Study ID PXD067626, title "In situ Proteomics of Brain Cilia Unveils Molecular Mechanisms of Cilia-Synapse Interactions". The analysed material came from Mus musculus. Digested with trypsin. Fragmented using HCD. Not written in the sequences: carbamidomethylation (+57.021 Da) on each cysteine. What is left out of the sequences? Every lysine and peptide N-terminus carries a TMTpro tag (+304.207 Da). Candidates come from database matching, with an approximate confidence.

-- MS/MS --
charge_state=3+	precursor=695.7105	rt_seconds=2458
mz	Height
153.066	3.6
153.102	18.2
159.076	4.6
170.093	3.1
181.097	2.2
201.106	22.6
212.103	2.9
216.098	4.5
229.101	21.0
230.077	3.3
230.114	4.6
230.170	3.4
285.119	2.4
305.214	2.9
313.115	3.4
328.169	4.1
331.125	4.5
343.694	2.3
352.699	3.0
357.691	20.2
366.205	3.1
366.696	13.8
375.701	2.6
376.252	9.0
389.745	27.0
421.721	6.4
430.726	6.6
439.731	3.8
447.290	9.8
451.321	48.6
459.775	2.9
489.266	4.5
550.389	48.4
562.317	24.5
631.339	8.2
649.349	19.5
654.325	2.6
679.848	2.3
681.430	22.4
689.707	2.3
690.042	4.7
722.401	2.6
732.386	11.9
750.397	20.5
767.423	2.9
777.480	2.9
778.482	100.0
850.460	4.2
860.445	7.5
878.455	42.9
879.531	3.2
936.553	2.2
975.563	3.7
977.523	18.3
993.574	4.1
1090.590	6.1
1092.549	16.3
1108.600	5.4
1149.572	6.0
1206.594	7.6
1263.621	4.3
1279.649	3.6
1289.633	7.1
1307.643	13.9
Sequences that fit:
1) AADSTQVDGGTPMVK (confidence 99%)
Modifications: only the fixed ones
Molecular formula: C76[13C]14H151N19[15N]4O30S
Calculated monoisotopic mass: 2084.1069 Da
Intensity explained: 83%
Bonds covered: 14 of 14
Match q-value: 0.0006
Source protein: Band 4.1-like protein 1 (Epb41l1, Q9Z2H5)
Protein's organism: Mus musculus
Termini: one end was not made by the enzyme
Order not fixed by the main ion series: none
Ion assignments: y4 at 778.48 | y1 at 451.32 | y2 at 550.39 | b6 at 878.46 | y4^2+ at 389.75 | b3 at 562.32 | internal PM-CO at 201.11 | y3 at 681.43 | internal PM at 229.10 | b5 at 750.40 | b4 at 649.35 | b7 at 977.52 | b8 at 1092.55 | b11 at 1307.64 | b5-H2O at 732.39 | b2 at 447.29 | b1 at 376.25 | b4-H2O at 631.34 | b10 at 1206.59 | b6-H2O at 860.45 | b11-H2O at 1289.63 | y8-H2O at 1090.59 | b9 at 1149.57 | y8 at 1108.60 | precursor-NH3^3+ at 690.04 | internal GT at 159.08 | internal TQ at 230.11 | internal DGGT at 331.13 | internal GGT at 216.10 | a6 at 850.46 | y7 at 993.57 | internal PMV at 328.17 | y7-H2O at 975.56 | a11 at 1279.65 | internal DGG at 230.08 | y5 at 879.53 | tag ion at 305.21 | internal TQ-H2O at 212.10 | y6-H2O^2+ at 459.78 | a5 at 722.40 | precursor-H2O^3+ at 689.71 | y6 at 936.55